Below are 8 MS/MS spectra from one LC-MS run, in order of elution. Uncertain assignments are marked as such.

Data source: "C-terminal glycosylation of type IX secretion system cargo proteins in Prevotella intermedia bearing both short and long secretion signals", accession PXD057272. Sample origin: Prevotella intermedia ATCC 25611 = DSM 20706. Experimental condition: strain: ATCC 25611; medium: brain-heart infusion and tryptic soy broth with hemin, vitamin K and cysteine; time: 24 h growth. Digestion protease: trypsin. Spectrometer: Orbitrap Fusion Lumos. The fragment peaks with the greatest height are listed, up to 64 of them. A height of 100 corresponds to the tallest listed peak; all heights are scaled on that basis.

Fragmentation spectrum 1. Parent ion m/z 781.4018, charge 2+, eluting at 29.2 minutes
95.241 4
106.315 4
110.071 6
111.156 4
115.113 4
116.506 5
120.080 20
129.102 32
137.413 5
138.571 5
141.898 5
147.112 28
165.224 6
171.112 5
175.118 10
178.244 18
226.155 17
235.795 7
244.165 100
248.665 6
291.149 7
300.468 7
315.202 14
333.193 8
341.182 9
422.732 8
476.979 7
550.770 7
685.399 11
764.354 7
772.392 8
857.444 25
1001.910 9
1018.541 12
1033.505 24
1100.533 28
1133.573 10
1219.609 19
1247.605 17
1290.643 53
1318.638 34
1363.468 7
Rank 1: RGLSTAVGDEGGFAPK - high
Species: Prevotella intermedia
Assigned peaks:
95.241 4 ?
106.315 4 ?
110.071 6 ?
111.156 4 ?
115.113 4 ?
116.506 5 ?
120.080 20 F immonium
129.102 32 y1-H2O+
137.413 5 ?
138.571 5 ?
141.898 5 ?
147.112 28 y1+
165.224 6 ?
171.112 5 internal GL
175.118 10 ?
178.244 18 ?
226.155 17 y2-H2O+
235.795 7 ?
244.165 100 y2+
248.665 6 ?
291.149 7 ?
300.468 7 ?
315.202 14 y3+
333.193 8 ?
341.182 9 ?
422.732 8 ?
476.979 7 ?
550.770 7 b12++
685.399 11 b7+
764.354 7 ?
772.392 8 prec-H2O++
857.444 25 b9+
1001.910 9 ?
1018.541 12 ?
1033.505 24 ?
1100.533 28 b12+
1133.573 10 ?
1219.609 19 a13+
1247.605 17 b13+
1290.643 53 a14+
1318.638 34 b14+
1363.468 7 ?

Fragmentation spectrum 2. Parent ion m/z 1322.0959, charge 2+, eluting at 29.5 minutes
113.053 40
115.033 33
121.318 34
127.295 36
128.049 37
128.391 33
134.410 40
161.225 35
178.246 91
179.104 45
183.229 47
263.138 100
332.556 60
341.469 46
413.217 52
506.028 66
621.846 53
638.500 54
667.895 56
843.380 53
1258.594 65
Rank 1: YVVM[Oxidation]SAPSKDDTPM[Oxidation]FVC[Carbamidomethyl]GVNHEK - low
Assigned peaks:
113.053 40 ?
115.033 33 ?
121.318 34 ?
127.295 36 ?
128.049 37 ?
128.391 33 ?
134.410 40 ?
161.225 35 ?
178.246 91 ?
179.104 45 ?
183.229 47 ?
263.138 100 b2+
332.556 60 ?
341.469 46 ?
413.217 52 y3+
506.028 66 ?
621.846 53 ?
638.500 54 ?
667.895 56 ?
843.380 53 y7+
1258.594 65 ?

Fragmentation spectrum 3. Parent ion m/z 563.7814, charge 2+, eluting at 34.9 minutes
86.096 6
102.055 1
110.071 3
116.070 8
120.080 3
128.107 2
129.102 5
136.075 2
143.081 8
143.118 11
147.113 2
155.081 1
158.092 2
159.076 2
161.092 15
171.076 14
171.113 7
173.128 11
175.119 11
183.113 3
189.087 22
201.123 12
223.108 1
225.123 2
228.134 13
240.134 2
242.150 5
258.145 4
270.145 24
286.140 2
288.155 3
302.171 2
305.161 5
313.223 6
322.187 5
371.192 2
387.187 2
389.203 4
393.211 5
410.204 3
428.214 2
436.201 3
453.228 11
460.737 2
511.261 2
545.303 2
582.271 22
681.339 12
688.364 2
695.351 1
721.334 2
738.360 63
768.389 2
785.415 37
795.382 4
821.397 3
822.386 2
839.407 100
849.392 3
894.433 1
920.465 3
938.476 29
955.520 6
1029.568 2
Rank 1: STVTGVEMFR - very high
Species: Prevotella intermedia
Assigned peaks:
86.096 6 ?
102.055 1 E immonium
110.071 3 ?
116.070 8 ?
120.080 3 F immonium
128.107 2 ?
129.102 5 ?
136.075 2 ?
143.081 8 ?
143.118 11 ?
147.113 2 ?
155.081 1 ?
158.092 2 y1-NH3+
159.076 2 internal TG
161.092 15 a2+
171.076 14 b2-H2O+
171.113 7 ?
173.128 11 internal TV-CO
175.119 11 y1+
183.113 3 internal TV-H2O
189.087 22 b2+
201.123 12 internal TV
223.108 1 ?
225.123 2 ?
228.134 13 ?
240.134 2 internal VTG-H2O
242.150 5 ?
258.145 4 internal VTG
270.145 24 b3-H2O+
286.140 2 internal GVE
288.155 3 b3+
302.171 2 internal TVT
305.161 5 y2-NH3+
313.223 6 ?
322.187 5 y2+
371.192 2 b4-H2O+
387.187 2 internal TGVE
389.203 4 b4+
393.211 5 ?
410.204 3 ?
428.214 2 b5-H2O+
436.201 3 y3-NH3+
453.228 11 y3+
460.737 2 y8-H2O++
511.261 2 y9-H2O++
545.303 2 ?
582.271 22 y4+
681.339 12 y5+
688.364 2 ?
695.351 1 ?
721.334 2 y6-NH3+
738.360 63 y6+
768.389 2 ?
785.415 37 ?
795.382 4 ?
821.397 3 y7-H2O+
822.386 2 y7-NH3+
839.407 100 y7+
849.392 3 ?
894.433 1 ?
920.465 3 y8-H2O+
938.476 29 y8+
955.520 6 ?
1029.568 2 ?

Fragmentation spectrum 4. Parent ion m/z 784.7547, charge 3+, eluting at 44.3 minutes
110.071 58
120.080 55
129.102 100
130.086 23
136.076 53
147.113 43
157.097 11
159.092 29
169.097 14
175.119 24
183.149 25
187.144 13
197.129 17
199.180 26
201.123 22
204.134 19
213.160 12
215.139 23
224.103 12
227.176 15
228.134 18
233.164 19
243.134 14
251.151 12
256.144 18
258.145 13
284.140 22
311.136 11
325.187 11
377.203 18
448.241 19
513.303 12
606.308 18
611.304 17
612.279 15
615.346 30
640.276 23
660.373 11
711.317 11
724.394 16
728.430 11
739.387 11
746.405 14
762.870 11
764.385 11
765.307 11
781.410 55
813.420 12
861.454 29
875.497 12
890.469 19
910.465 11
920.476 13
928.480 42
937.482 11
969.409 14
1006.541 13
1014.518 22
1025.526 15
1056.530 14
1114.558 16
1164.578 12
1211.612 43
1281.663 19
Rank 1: VGLKDPNHPIGAFMFLGPTGVGK - very high
Assigned peaks:
110.071 58 H immonium
120.080 55 F immonium
129.102 100 a2+
130.086 23 y1-NH3+
136.076 53 ?
147.113 43 y1+
157.097 11 b2+
159.092 29 ?
169.097 14 ?
175.119 24 ?
183.149 25 ?
187.144 13 ?
197.129 17 ?
199.180 26 ?
201.123 22 ?
204.134 19 y2+
213.160 12 ?
215.139 23 ?
224.103 12 ?
227.176 15 ?
228.134 18 ?
233.164 19 ?
243.134 14 ?
251.151 12 ?
256.144 18 ?
258.145 13 internal TGV
284.140 22 ?
311.136 11 ?
325.187 11 ?
377.203 18 ?
448.241 19 ?
513.303 12 b5+
606.308 18 ?
611.304 17 ?
612.279 15 ?
615.346 30 y7+
640.276 23 ?
660.373 11 ?
711.317 11 ?
724.394 16 b7+
728.430 11 y8+
739.387 11 b14++
746.405 14 y15++
762.870 11 ?
764.385 11 ?
765.307 11 ?
781.410 55 ?
813.420 12 ?
861.454 29 b8+
875.497 12 y9+
890.469 19 ?
910.465 11 ?
920.476 13 y18++
928.480 42 ?
937.482 11 b18-H2O++
969.409 14 ?
1006.541 13 y10+
1014.518 22 ?
1025.526 15 b20++
1056.530 14 ?
1114.558 16 ?
1164.578 12 ?
1211.612 43 ?
1281.663 19 y13+

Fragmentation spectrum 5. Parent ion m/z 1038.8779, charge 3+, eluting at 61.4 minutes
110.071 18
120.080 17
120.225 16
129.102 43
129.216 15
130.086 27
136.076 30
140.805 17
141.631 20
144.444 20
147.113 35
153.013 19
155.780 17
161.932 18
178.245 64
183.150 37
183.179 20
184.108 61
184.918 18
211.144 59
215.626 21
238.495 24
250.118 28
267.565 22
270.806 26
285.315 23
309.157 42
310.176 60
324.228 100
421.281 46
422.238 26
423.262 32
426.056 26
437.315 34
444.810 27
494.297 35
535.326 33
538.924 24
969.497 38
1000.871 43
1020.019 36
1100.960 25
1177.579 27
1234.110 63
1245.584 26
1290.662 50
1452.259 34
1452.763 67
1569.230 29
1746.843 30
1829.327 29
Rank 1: NPPILILDEATSALDTESERLVQDALYK - high
Assigned peaks:
110.071 18 ?
120.080 17 ?
120.225 16 ?
129.102 43 y1-H2O+
129.216 15 ?
130.086 27 y1-NH3+
136.076 30 Y immonium
140.805 17 ?
141.631 20 ?
144.444 20 ?
147.113 35 y1+
153.013 19 ?
155.780 17 ?
161.932 18 ?
178.245 64 ?
183.150 37 ?
183.179 20 ?
184.108 61 a2+
184.918 18 ?
211.144 59 ?
215.626 21 ?
238.495 24 ?
250.118 28 ?
267.565 22 ?
270.806 26 ?
285.315 23 ?
309.157 42 b3+
310.176 60 y2+
324.228 100 internal PIL
421.281 46 internal PPIL
422.238 26 b4+
423.262 32 y3+
426.056 26 ?
437.315 34 internal PILI
444.810 27 ?
494.297 35 y4+
535.326 33 b5+
538.924 24 ?
969.497 38 y17++
1000.871 43 y27+++
1020.019 36 y18++
1100.960 25 ?
1177.579 27 y21++
1234.110 63 y22++
1245.584 26 ?
1290.662 50 y23++
1452.259 34 y26++
1452.763 67 y26++ isotope
1569.230 29 ?
1746.843 30 ?
1829.327 29 ?

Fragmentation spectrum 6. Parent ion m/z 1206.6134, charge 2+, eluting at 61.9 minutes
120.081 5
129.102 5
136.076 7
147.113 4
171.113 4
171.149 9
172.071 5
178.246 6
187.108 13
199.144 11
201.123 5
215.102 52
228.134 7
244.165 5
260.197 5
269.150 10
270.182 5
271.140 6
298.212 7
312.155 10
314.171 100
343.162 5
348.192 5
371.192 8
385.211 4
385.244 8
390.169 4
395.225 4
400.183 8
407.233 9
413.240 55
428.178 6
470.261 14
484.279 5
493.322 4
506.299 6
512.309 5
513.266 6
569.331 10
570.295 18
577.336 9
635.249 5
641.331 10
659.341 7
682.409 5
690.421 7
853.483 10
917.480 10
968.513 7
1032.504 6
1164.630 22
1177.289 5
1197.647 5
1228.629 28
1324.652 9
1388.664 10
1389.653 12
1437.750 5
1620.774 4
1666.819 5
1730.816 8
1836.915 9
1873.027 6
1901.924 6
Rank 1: DVVVVGINDLC[Carbamidomethyl]PVDYLAYM[Oxidation]LK - very high
Assigned peaks:
120.081 5 ?
129.102 5 y1-H2O+
136.076 7 Y immonium
147.113 4 y1+
171.113 4 internal GI
171.149 9 internal VV-CO
172.071 5 ?
178.246 6 ?
187.108 13 a2+
199.144 11 internal VV
201.123 5 ?
215.102 52 b2+
228.134 7 internal IN
244.165 5 ?
260.197 5 y2+
269.150 10 ?
270.182 5 internal VGI
271.140 6 ?
298.212 7 internal VVV
312.155 10 internal PVD
314.171 100 b3+
343.162 5 internal IND
348.192 5 internal YLA
371.192 8 ?
385.211 4 ?
385.244 8 a4+
390.169 4 ?
395.225 4 b4-H2O+
400.183 8 internal GIND
407.233 9 y3+
413.240 55 b4+
428.178 6 ?
470.261 14 ?
484.279 5 ?
493.322 4 ?
506.299 6 y4-CH4SO+
512.309 5 b5+
513.266 6 ?
569.331 10 b6+
570.295 18 y4+
577.336 9 y5-CH4SO+
635.249 5 ?
641.331 10 y5+
659.341 7 internal PVDYLA
682.409 5 b7+
690.421 7 y6-CH4SO+
853.483 10 y7-CH4SO+
917.480 10 y7+
968.513 7 y8-CH4SO+
1032.504 6 y8+
1164.630 22 y10-CH4SO+
1177.289 5 ?
1197.647 5 ?
1228.629 28 y10+
1324.652 9 y11-CH4SO+
1388.664 10 y11+
1389.653 12 ?
1437.750 5 y12-CH4SO+
1620.774 4 ?
1666.819 5 y14-CH4SO+
1730.816 8 y14+
1836.915 9 y16-CH4SO+
1873.027 6 ?
1901.924 6 ?

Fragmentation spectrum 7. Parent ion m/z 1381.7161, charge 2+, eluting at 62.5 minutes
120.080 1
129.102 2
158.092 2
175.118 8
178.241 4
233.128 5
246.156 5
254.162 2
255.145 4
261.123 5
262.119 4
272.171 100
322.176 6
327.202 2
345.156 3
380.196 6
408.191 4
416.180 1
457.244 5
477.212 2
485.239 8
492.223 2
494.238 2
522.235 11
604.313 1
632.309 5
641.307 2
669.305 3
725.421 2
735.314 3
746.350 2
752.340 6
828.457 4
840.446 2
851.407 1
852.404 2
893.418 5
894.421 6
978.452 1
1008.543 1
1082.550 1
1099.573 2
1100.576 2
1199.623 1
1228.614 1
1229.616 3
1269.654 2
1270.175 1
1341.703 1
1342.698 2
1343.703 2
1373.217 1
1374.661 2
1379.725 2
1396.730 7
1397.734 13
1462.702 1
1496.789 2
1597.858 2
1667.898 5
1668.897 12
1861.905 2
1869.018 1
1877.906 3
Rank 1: TLEQSNSKLEVQIKQWYETNAPR - low; or LYEELKPNGFKTLYSDTYIPKDK - very low
The fragments do not clearly separate these candidates.
Assigned peaks under the best match:
120.080 1 ?
129.102 2 ?
158.092 2 y1-NH3+
175.118 8 y1+
178.241 4 ?
233.128 5 ?
246.156 5 ?
254.162 2 y2-H2O+
255.145 4 y2-NH3+
261.123 5 ?
262.119 4 ?
272.171 100 y2+
322.176 6 ?
327.202 2 ?
345.156 3 ?
380.196 6 ?
408.191 4 ?
416.180 1 internal ETNA
457.244 5 y4+
477.212 2 ?
485.239 8 ?
492.223 2 ?
494.238 2 ?
522.235 11 ?
604.313 1 ?
632.309 5 ?
641.307 2 ?
669.305 3 ?
725.421 2 ?
735.314 3 ?
746.350 2 ?
752.340 6 ?
828.457 4 ?
840.446 2 ?
851.407 1 ?
852.404 2 ?
893.418 5 ?
894.421 6 ?
978.452 1 ?
1008.543 1 ?
1082.550 1 ?
1099.573 2 ?
1100.576 2 ?
1199.623 1 ?
1228.614 1 ?
1229.616 3 b11+
1269.654 2 ?
1270.175 1 ?
1341.703 1 ?
1342.698 2 ?
1343.703 2 ?
1373.217 1 prec-NH3++
1374.661 2 ?
1379.725 2 ?
1396.730 7 ?
1397.734 13 ?
1462.702 1 ?
1496.789 2 ?
1597.858 2 ?
1667.898 5 ?
1668.897 12 ?
1861.905 2 ?
1869.018 1 ?
1877.906 3 ?

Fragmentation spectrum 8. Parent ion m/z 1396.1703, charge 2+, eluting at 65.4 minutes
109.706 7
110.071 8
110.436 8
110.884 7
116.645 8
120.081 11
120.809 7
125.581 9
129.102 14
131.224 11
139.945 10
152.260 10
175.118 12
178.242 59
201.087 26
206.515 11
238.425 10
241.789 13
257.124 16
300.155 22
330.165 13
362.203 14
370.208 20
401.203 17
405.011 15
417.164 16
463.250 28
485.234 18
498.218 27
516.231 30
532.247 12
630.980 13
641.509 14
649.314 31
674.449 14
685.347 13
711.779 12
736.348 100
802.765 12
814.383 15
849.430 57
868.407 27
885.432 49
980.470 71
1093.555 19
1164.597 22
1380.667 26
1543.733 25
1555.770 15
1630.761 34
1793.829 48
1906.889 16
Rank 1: AEVTDIANAIYSYTDALMLSGETASGK - very high
Assigned peaks:
109.706 7 ?
110.071 8 ?
110.436 8 ?
110.884 7 ?
116.645 8 ?
120.081 11 ?
120.809 7 ?
125.581 9 ?
129.102 14 y1-H2O+
131.224 11 ?
139.945 10 ?
152.260 10 ?
175.118 12 ?
178.242 59 ?
201.087 26 b2+
206.515 11 ?
238.425 10 ?
241.789 13 ?
257.124 16 internal ANA
300.155 22 b3+
330.165 13 internal EVT
362.203 14 y4+
370.208 20 internal IANA
401.203 17 b4+
405.011 15 ?
417.164 16 ?
463.250 28 y5+
485.234 18 ?
498.218 27 b5-H2O+
516.231 30 b5+
532.247 12 ?
630.980 13 ?
641.509 14 ?
649.314 31 y7+
674.449 14 ?
685.347 13 ?
711.779 12 ?
736.348 100 y8+
802.765 12 ?
814.383 15 ?
849.430 57 y9+
868.407 27 b9-NH3+
885.432 49 b9+
980.470 71 y10+
1093.555 19 y11+
1164.597 22 y12+
1380.667 26 y14+
1543.733 25 y15+
1555.770 15 ?
1630.761 34 y16+
1793.829 48 y17+
1906.889 16 ?